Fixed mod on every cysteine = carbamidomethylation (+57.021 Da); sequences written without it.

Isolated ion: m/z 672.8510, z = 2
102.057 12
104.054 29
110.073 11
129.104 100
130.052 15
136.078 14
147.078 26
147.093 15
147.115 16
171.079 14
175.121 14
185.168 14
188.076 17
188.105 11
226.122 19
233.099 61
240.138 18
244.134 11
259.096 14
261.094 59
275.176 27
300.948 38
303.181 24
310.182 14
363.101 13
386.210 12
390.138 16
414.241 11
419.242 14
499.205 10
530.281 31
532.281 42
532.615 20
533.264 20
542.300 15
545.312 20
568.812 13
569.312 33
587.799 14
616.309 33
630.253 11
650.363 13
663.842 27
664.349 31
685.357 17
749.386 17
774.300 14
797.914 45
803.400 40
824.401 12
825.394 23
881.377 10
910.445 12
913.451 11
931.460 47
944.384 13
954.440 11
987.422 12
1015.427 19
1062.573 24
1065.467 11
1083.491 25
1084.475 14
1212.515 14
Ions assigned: 175.121 = y1 +R, 303.181 = y2 +Q, 545.312 = y4 +LE, 803.400 = y6 +EE, 931.460 = y7 +Q, 530.281 = y8^2+ +K, 587.799 = y9^2+ +D, 616.309 = y10^2+ +G, 414.241 = b4, 542.300 = b5 +Q, 913.451 = y7-H2O, 663.842 = precursor-H2O^2+, 386.210 = int. KQE, 102.057 = Imm-E, 664.349 = precursor-H2O^2+ M+1
Best hit: IGDKQEELEQR - secure, 99%
Modified residues: none
Calculated mass: 1343.6681 Da
Bonds covered: 8 of 10
Measured neutral mass: 1343.687 Da

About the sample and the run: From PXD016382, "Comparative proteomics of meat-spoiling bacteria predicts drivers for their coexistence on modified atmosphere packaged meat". Sample conditions: material: bacterial cells; medium: meat simulation medium; time: exponential growth phase. The digestion used trypsin. Measured on Q Exactive HF-X (HCD).